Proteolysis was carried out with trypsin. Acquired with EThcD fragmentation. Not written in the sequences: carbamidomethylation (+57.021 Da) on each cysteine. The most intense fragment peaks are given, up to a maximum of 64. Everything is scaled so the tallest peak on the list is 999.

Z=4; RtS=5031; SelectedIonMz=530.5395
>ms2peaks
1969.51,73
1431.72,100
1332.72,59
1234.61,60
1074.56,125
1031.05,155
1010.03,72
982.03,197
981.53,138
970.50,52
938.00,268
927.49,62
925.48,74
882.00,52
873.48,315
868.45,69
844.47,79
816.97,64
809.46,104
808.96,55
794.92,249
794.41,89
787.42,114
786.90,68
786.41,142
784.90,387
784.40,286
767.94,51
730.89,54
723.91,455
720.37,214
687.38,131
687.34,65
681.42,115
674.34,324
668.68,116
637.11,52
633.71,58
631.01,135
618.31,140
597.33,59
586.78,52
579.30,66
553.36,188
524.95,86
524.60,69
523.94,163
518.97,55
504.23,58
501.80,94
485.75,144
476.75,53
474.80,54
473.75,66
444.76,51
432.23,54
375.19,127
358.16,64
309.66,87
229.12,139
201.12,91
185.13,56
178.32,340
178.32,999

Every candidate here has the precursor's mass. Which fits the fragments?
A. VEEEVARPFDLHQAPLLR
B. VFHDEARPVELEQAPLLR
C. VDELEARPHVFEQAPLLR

A, namely VEEEVARPFDLHQAPLLR. Totals of matched b, y, c and z ions: 23 for A, 8 for B and 12 for C.

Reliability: 99%
Interpreted peaks:
mz,ion
816.97,y14(2+)
631.01,y16(3+)
553.36,z5
681.42,z6
597.33,z10(2+)
723.91,z12(2+)
808.96,z14(2+)
873.48,z15(2+)
938.00,z16(2+)
668.68,z17(3+)
229.12,b2
358.16,b3
586.78,b10(2+)
375.19,c3
504.23,c4
674.34,c6
927.49,c8
1074.56,c9
720.37,c12(2+)
784.40,c13(2+)
868.45,c15(2+)
579.30,c15(3+)
981.53,c17(2+)
201.12,a2
784.90,c13(2+) isotope
809.46,z14(2+) isotope
982.03,c17(2+) isotope